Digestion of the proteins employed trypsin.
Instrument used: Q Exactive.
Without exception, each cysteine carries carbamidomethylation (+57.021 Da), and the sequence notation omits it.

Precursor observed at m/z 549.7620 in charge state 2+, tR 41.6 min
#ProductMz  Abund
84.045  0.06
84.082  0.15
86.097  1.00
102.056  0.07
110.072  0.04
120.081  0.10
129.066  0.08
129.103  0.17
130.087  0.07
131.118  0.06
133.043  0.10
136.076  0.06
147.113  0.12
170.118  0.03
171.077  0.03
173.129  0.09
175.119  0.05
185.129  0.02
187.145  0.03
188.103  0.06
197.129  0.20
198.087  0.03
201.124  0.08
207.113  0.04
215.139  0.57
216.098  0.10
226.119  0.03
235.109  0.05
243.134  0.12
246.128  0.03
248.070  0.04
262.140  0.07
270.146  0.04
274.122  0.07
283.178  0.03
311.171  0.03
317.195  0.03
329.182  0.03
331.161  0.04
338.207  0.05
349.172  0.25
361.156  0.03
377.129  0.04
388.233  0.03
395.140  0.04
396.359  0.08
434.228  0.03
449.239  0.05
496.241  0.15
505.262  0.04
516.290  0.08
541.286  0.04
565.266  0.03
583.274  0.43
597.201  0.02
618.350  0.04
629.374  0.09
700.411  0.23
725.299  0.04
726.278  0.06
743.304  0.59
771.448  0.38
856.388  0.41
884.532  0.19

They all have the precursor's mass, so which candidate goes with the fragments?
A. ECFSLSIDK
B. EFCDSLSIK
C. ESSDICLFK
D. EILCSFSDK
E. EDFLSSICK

Candidate D: EILCSFSDK. Compare the matched b and y ions: 2 for A, 1 for B, 1 for C, 8 for D and 1 for E.

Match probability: 0.99
Peak annotations: {"imm L/I": 86.097, "y6": 743.304, "a2": 215.139, "y5": 583.274, "y7": 856.388, "y3": 349.172, "y1-H2O": 129.103, "y4": 496.241, "imm K-NH3": 84.082, "b2": 243.134, "y1": 147.113, "imm C(cam)": 133.043, "imm F": 120.081, "y2": 262.140, "LC internal": 274.122, "a1": 102.056, "y1-NH3": 130.087, "imm E-H2O": 84.045, "y6-NH3": 726.278, "SF internal": 235.109, "b3-H2O": 338.207, "y6-H2O": 725.299, "CSF internal": 395.140, "SF-CO internal": 207.113, "CSF-H2O internal": 377.129, "y3-H2O": 331.161, "CS internal": 248.070, "y5-H2O": 565.266, "LCS internal": 361.156, "LC-CO internal": 246.128}